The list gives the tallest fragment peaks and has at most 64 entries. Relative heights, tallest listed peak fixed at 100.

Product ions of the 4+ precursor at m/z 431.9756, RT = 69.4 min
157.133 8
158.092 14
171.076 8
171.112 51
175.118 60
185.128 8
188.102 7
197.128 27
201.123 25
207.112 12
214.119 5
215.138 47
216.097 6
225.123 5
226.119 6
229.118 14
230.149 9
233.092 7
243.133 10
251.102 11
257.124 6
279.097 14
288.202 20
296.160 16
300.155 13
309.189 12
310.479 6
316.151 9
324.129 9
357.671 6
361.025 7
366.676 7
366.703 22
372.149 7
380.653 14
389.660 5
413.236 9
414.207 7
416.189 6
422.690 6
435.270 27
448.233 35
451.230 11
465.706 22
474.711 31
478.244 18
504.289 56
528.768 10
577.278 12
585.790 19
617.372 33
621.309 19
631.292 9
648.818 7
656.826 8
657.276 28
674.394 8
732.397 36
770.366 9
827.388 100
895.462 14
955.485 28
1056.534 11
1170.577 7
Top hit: AVELAANTKGIC(cys)FIR (confidence 90%)
Mods: cysteinylation on C12
Elemental formula: C74H125N21O22S2
Theoretical neutral mass: 1723.8749 Da
Intensity explained: 55%
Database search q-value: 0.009
From protein: Transketolase (TKT, P29401)
Order not fixed by the main ion series: A1-V2
Peak identities:
int. LA-CO 157.133
y1-NH3 158.092
b2 171.112
y1 175.118
int. LA 185.128
int. NT-CO 188.102
int. VE-CO 201.123
int. EL-CO 215.138
int. NT 216.097
int. EL-H2O 225.123
int. VE 229.118
int. TK 230.149
int. EL 243.133
int. AAN 257.124
y2 288.202
b3 300.155
b4 413.236
y3 435.270
y7++ 478.244
y8++ 528.768
y9-NH3++ 577.278
y9++ 585.790
y10++ 621.309
y11++ 656.826
y4 657.276
y5 770.366
y6 827.388
y7 955.485
y8 1056.534
y9 1170.577

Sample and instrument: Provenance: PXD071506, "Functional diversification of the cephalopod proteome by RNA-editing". Species listed for the study: Homo sapiens and Doryteuthis pealeii. The protein sample was treated with trypsin for digestion. Spectra were recorded on Orbitrap Exploris 480 using HCD fragmentation.